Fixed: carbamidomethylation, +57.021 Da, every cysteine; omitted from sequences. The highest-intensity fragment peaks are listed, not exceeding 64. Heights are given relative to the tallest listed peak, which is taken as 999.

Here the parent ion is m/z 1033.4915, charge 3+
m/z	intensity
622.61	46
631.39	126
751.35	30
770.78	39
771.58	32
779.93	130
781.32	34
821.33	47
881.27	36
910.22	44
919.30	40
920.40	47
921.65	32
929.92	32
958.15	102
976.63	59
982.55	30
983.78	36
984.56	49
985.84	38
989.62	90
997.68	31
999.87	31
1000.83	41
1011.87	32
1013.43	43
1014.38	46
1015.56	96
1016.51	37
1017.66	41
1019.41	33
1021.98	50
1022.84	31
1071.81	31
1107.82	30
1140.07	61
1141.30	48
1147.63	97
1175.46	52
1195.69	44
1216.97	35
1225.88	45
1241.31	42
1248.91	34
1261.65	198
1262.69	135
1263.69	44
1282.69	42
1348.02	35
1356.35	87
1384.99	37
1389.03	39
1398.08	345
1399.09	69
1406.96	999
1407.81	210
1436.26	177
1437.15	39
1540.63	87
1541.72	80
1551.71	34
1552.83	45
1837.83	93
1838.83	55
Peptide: GPIENLSDHLANPTVNNAWAYATNFTPGN [90%]
Mods: none; Molecular formula: C137H200N38O45; Theoretical neutral mass: 3097.4530 Da; Precursor mass error: -0.1 ppm; Intensity explained: 51%; Backbone bonds with an ion: 8 of 28; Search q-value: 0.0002; Organism: Ceratopteris richardii
Peak assignments:
821.33,y8+
984.56,y9+
1540.63,y14+
1837.83,y17+
1147.63,b11+
1261.65,b12+
779.93,b15++
1282.69,b24++
1356.35,b25++
1406.96,b26++
631.39,b12++ or y6-H2O+
1398.08,b26-H2O++ or b26-NH3++
1262.69,b12+ M+1
1541.72,y14+ M+1
1838.83,y17+ M+1

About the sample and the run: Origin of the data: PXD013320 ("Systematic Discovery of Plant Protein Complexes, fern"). The biological source of the sample is Ceratopteris richardii. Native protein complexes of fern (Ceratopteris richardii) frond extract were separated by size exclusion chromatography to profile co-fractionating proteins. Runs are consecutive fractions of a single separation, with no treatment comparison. Recorded for this sample: run type: fraction series; material: frond extract; extract: native extract, size exclusion chromatography. Digestion enzyme: trypsin. Instrument of acquisition: Orbitrap Fusion. Expect fragment mass errors of up to 0.5 m/z.